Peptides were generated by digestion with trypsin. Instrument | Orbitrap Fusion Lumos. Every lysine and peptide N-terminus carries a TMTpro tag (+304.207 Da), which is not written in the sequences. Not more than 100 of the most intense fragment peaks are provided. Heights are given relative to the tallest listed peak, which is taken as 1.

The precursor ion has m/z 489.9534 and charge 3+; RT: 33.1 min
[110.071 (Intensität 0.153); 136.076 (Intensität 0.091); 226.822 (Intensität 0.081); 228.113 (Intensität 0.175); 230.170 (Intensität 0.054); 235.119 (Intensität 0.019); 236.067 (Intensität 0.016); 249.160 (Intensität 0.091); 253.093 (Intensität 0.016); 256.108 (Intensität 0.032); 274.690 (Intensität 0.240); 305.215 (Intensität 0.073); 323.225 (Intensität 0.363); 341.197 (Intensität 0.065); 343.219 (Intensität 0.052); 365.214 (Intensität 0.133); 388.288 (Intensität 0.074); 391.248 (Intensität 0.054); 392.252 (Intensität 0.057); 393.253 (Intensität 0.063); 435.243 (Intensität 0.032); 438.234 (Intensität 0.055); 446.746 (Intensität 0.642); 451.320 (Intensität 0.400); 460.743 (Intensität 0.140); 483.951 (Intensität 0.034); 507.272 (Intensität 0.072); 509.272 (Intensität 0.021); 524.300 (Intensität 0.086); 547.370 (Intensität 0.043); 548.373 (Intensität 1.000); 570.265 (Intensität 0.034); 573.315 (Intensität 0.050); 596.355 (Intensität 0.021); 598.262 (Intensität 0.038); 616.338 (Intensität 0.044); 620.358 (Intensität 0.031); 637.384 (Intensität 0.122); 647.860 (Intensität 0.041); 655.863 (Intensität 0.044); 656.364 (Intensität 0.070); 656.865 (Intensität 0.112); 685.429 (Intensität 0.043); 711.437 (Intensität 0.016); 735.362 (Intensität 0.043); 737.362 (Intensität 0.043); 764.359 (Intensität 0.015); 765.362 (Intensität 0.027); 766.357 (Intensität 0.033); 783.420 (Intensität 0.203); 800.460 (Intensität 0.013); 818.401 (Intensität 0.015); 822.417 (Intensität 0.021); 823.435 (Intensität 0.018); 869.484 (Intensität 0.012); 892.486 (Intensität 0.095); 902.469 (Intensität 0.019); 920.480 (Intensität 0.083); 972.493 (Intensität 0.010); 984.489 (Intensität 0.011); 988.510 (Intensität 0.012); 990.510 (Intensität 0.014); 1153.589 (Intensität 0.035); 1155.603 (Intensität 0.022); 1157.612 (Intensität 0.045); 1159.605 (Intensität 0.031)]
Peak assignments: 110.071 H immonium, 136.076 Y immonium, 235.119 internal-HP, 253.093 internal-DH, 274.690 y2^2, 305.215 tag ion, 343.219 y3^2, 435.243 y5-H2O^2, 451.320 y1, 460.743 b5^2, 483.951 precursor-H2O^3, 509.272 b6^2, 548.373 y2, 685.429 y3, 783.420 b4, 800.460 y4, 869.484 y5-H2O, 892.486 a5, 902.469 b5-H2O, 920.480 b5
Peptide call: YLSDHPK (highly likely)
Molecular formula: C55[13C]14H108N12[15N]4O18
Monoisotopic mass: 1466.8379 Da
Explained intensity: 46%
Cleavages seen: 4 of 6
Order not shown by the fragments: Y1-S3